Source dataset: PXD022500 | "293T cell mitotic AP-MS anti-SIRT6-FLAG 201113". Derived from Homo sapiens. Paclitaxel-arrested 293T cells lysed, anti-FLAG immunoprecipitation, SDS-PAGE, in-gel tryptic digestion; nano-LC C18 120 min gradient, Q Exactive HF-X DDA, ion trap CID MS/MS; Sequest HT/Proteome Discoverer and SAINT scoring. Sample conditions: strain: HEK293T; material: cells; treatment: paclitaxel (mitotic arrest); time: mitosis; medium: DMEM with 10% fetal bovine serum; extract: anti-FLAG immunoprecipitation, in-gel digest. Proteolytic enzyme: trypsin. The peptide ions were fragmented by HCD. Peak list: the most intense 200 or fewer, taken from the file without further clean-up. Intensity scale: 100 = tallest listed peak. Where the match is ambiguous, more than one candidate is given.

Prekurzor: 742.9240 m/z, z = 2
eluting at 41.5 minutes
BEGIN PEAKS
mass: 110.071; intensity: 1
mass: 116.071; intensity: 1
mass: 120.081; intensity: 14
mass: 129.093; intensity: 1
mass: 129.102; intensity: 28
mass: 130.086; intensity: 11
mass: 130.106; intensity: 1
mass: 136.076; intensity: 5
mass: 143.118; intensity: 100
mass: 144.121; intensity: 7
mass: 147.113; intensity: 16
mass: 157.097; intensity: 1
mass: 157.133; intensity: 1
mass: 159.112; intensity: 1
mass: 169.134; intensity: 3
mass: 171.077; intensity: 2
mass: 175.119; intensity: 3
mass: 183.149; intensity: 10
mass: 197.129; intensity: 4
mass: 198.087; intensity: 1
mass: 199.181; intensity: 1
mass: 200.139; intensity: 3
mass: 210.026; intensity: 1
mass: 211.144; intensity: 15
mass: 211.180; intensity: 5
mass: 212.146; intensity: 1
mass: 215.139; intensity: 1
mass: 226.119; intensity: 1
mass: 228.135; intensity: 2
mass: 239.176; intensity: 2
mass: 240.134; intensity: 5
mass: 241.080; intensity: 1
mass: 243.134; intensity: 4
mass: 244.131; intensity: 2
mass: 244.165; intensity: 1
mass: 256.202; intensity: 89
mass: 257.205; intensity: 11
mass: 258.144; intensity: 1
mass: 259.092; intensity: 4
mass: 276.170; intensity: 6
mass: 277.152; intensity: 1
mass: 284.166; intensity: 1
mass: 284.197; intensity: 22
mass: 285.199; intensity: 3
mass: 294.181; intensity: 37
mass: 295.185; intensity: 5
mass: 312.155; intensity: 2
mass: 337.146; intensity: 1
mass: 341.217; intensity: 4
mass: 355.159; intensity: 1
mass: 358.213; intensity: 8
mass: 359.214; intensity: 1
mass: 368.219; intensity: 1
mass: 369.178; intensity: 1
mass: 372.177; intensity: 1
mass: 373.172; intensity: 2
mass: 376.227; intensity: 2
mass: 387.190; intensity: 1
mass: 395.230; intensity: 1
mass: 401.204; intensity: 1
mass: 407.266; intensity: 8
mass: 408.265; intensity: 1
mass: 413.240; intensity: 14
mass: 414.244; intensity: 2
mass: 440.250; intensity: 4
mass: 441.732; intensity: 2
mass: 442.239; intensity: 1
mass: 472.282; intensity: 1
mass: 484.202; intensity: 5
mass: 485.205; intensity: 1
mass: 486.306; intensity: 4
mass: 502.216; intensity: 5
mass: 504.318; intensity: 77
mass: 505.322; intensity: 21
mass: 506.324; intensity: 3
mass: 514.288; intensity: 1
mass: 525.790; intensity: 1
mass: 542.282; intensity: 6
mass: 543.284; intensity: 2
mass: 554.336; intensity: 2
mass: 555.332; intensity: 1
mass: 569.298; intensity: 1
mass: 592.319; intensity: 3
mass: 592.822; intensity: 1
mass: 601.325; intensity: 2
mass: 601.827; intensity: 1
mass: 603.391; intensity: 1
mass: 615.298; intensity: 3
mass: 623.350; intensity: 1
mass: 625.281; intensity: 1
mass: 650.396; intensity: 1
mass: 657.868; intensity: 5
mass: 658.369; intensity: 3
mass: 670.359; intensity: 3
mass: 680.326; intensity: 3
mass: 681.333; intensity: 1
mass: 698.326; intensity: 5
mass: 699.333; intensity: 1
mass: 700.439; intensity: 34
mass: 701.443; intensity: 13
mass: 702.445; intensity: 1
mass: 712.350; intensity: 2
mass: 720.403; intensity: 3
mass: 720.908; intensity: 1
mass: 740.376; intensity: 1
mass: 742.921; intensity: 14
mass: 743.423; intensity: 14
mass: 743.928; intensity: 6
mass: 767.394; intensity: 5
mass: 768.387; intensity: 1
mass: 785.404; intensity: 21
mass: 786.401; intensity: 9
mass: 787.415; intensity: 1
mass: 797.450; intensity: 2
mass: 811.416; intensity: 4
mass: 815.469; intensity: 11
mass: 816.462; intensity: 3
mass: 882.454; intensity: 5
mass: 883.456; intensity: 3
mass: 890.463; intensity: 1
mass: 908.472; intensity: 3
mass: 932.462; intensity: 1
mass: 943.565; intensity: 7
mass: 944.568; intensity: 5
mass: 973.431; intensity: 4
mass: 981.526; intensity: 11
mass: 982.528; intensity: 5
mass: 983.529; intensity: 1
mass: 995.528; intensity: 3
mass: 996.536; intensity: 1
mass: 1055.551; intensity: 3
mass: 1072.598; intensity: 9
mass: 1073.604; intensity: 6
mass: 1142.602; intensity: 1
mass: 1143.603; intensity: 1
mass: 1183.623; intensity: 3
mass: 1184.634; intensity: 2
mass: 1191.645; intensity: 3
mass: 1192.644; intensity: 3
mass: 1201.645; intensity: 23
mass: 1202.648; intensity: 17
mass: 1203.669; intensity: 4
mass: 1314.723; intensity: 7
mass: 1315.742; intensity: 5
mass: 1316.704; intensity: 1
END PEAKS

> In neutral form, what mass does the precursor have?
It is 1483.833 Da, since (m/z − 1.00728) × 2 gives that value.

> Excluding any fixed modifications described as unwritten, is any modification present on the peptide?
Yes, namely carbamidomethylation on the N-terminus.

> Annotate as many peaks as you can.
y1	147.11
y2	294.18
y3	407.27
y4	504.32
y5	603.39
y6	700.44
y7	815.47
y8	943.57
y8++	472.28
y9	1072.60
y10	1201.65
y10++	601.33
y11	1314.72
y11++	657.87
b2	284.20
b3	413.24
b4	542.28
b6	785.40
b7	882.45
b7++	441.73
b8	981.53
y1-H2O	129.10
y1-NH3	130.09
y2-H2O	276.17
y2-NH3	277.15
y4-H2O	486.31
y7-H2O	797.45
y10-H2O++	592.32
b3-H2O	395.23
b6-H2O	767.39
a1	143.12
a2	256.20
a4	514.29
precursor++	742.92
PV-CO internal	169.13
PL-CO internal	183.15
PV internal	197.13
PL internal	211.14
LE-CO internal	215.14
EK-H2O internal	240.13
EE-H2O internal	241.08
LE internal	243.13
KD internal	244.13
EK internal	258.14
EE internal	259.09
DPV internal	312.16
EKD-H2O internal	355.16
PLF internal	358.21
EEK-H2O internal	369.18
LEE internal	372.18
EKD internal	373.17
EEK internal	387.19
KDPV internal	440.25
EEKD internal	502.22
PVPLF internal	554.34
F immonium	120.08
y1-H2O 13C	130.11
a1 13C	144.12
PL internal 13C	212.15
a2 13C	257.21
b2 13C	285.20
y2 13C	295.19
PLF internal 13C	359.21
y3 13C	408.27
b3 13C	414.24
y4 13C	505.32
y4 13C2	506.32
b4 13C	543.28
y10-H2O++ 13C	592.82
y10++ 13C	601.83
y11++ 13C	658.37
y6 13C	701.44
y6 13C2	702.45
precursor++ 13C	743.42
precursor++ 13C2	743.93
b6 13C	786.40
b7 13C	883.46
y8 13C	944.57
b8 13C	982.53
b8 13C2	983.53
y9 13C	1073.60
y10 13C	1202.65

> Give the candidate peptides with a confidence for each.
(+57.02)-LLEEKDPVPLFK
Assignment confidence: 0.90
Other contenders: none